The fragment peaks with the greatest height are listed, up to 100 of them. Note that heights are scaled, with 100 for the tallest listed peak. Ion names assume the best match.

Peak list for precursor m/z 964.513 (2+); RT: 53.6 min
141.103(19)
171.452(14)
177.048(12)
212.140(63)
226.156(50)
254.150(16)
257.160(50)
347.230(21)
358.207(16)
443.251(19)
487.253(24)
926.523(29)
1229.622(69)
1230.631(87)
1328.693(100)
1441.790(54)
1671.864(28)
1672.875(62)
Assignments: 347.230 (y3 +TVK), 926.523 (y8), 1229.622 (y11 +STD), 1328.693 (y12 +V), 1441.790 (y13 +I), 1671.864 (y15 +TE), 257.160 (b2 +[+57.0215]-AK), 358.207 (b3 +T), 487.253 (b4 +E), 443.251 (TEIV internal), 1230.631 (y11 isotope)
Peptide candidates:
  [+57.0215]-AKTEIVSTDYTTTLTVK | 0.25
  AK[+57.0215]TEIVSTDYTTTLTVK | 0.10
Too few site-determining ions to place the modification firmly.
Observed mass: 1927.011 Da

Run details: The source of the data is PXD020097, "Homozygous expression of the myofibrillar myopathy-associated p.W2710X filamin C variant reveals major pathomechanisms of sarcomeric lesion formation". organism=Mus musculus. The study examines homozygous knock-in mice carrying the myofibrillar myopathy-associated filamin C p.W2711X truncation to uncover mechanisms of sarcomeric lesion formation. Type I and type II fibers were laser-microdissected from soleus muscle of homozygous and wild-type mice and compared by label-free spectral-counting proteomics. Sample details: material: soleus muscle fiber sarcoplasm, laser-microdissected; extract: tryptic digest. The digestion used trypsin. Spectrometer: Q Exactive.